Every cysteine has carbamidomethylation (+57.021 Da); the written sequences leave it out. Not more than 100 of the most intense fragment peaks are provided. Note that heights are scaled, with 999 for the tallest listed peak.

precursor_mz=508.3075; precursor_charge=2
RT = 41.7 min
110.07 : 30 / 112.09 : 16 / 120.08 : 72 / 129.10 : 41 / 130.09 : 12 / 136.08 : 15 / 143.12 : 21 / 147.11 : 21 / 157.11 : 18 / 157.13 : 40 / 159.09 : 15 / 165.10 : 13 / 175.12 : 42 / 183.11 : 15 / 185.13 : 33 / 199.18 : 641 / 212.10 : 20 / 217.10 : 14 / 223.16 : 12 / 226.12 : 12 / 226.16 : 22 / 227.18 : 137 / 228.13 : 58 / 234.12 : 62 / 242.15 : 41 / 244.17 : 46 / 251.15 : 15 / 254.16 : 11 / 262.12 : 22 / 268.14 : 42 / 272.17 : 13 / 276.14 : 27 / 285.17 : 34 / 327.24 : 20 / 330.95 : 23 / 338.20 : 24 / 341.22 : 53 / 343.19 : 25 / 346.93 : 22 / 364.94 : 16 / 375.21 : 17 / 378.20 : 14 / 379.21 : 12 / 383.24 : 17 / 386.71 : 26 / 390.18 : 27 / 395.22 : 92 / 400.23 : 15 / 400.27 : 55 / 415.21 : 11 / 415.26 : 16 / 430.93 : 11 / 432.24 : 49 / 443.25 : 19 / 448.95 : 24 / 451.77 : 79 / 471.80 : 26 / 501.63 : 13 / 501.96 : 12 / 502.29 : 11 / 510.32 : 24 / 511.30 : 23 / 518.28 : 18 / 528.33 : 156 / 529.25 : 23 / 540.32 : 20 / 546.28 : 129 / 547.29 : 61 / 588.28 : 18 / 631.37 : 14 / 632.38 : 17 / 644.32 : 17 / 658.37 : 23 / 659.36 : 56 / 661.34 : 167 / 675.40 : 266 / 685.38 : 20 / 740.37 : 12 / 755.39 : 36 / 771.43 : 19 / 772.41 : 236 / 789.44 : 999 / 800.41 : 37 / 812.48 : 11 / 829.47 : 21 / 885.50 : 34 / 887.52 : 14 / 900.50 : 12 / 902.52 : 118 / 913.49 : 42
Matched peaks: imm. R-NH3 at 112.09; imm. F at 120.08; y1-H2O at 129.10; y1-NH3 at 130.09; y1 at 147.11; a2 at 199.18; y2-H2O at 226.16; b2 at 227.18; int(IN) at 228.13; int(NF-CO) at 234.12; y2 at 244.17; int(RP) at 254.16; int(NF) at 262.12; int(FQ) at 276.14; int(QR) at 285.17; y5++ at 338.20; b3 at 341.22; int(INF) at 375.21; y3-NH3 at 383.24; y6-NH3++ at 386.71; int(NFQ) at 390.18; y6++ at 395.22; int(FQR) at 432.24; y7-NH3++ at 443.25; y7++ at 451.77; y4-H2O at 510.32; y4-NH3 at 511.30; y4 at 528.33; int(NFQR) at 546.28; y5-NH3 at 658.37; y5 at 675.40; y6-NH3 at 772.41; y6 at 789.44; y7-NH3 at 885.50; y7 at 902.52
First choice: IINFQRPK
Estimated confidence: confident, 99%
Not ruled out: none
Elemental formula: C47H78N14O11; Protein's organism: Homo sapiens; Measured neutral mass: 1014.600 Da; Residues the ladder does not order: Q5-R6

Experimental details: Sample organism: Homo sapiens. Method used for fragmentation: HCD.